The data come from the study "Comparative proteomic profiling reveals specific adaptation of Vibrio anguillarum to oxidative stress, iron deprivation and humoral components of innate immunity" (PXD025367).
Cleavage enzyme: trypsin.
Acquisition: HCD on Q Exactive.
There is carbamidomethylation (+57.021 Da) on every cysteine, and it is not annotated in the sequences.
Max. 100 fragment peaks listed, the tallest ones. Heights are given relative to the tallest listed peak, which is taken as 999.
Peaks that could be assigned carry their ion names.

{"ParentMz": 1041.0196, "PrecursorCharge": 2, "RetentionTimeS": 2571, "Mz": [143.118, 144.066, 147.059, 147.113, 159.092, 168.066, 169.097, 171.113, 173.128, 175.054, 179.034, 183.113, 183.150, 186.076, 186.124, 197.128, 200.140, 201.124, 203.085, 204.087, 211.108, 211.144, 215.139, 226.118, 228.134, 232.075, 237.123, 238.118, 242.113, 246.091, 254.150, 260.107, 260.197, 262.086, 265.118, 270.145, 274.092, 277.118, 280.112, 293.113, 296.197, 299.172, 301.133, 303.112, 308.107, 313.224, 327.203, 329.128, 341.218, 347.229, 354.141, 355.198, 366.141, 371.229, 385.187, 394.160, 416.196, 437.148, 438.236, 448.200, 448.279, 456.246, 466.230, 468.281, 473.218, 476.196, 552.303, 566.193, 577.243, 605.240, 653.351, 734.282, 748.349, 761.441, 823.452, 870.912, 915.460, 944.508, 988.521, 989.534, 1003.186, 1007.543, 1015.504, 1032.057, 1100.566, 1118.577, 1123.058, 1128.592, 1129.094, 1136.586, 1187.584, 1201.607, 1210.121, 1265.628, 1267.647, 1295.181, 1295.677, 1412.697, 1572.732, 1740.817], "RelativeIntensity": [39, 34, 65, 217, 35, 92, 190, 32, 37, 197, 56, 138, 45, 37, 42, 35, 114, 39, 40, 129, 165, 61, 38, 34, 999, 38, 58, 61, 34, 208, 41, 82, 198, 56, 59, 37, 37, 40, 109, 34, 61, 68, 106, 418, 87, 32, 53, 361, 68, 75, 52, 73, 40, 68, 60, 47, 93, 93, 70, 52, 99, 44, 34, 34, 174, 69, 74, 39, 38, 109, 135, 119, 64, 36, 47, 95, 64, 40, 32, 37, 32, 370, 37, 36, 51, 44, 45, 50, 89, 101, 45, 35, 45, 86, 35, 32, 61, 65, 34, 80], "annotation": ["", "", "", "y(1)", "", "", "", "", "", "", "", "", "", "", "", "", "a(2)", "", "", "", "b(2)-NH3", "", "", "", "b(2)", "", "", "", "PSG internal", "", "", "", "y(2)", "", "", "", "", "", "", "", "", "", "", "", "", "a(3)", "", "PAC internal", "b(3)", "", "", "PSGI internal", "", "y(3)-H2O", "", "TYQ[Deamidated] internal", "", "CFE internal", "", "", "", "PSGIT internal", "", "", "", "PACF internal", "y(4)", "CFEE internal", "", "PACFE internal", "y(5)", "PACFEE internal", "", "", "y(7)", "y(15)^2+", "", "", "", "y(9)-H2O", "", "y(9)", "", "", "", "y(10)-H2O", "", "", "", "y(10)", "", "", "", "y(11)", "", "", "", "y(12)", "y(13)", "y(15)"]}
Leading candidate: LNIPACFEEPSGITYQ[Deamidated]LK
Match confidence: secure
Chemical formula: C94H145N21O30S | Monoisotopic mass: 2080.0187 Da | Precursor error: +2.9 ppm | Cleavages seen: 12 of 17 | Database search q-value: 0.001